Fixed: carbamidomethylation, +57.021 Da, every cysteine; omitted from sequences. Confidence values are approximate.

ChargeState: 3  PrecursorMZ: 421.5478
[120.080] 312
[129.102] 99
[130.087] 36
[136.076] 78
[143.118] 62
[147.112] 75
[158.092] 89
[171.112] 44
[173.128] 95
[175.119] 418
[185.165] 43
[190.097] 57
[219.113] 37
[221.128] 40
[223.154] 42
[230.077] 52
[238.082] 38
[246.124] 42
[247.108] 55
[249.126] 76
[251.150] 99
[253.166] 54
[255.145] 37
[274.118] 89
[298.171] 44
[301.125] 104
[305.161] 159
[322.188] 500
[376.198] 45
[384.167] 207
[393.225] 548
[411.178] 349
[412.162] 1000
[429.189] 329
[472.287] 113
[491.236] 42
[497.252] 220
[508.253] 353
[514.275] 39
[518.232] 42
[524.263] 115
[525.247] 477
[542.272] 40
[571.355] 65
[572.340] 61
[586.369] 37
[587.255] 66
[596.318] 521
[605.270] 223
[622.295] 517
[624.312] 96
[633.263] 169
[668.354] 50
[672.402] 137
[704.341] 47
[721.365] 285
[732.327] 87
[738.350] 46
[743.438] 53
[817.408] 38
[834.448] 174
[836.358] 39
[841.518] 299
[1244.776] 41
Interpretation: QYHLVNDAFR - 0.99
Modifications: none; Mass error: +0.9 ppm; Intensity explained: 66%; Backbone bonds with an ion: 7 of 9; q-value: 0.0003; Stretches of unproven order: Q1-H3
Fragment assignments: 120.080 (imm(F)), 136.076 (imm(Y)), 158.092 (y1-NH3), 175.119 (y1), 219.113 (internal-AF), 223.154 (internal-HL-CO), 230.077 (internal-ND), 251.150 (internal-HL), 274.118 (b2-H2O), 305.161 (y2-NH3), 322.188 (y2), 376.198 (y3-NH3), 393.225 (y3), 411.178 (b3-H2O), 412.162 (b3-NH3), 429.189 (b3), 508.253 (y4), 514.275 (a4), 524.263 (b4-H2O), 525.247 (b4-NH3), 542.272 (b4), 605.270 (y5-NH3), 622.295 (y5), 624.312 (b5-NH3), 704.341 (y6-NH3), 721.365 (y6), 834.448 (y7)

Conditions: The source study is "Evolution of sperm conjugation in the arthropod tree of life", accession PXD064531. Experimental condition: organism: Cuerna striata; material: spermatostyles (pooled from several males); extract: SDS-PAGE gel slice, in-gel tryptic digest; fraction: gel slice 3. Digestion: trypsin. Instrument used: Orbitrap Fusion Lumos.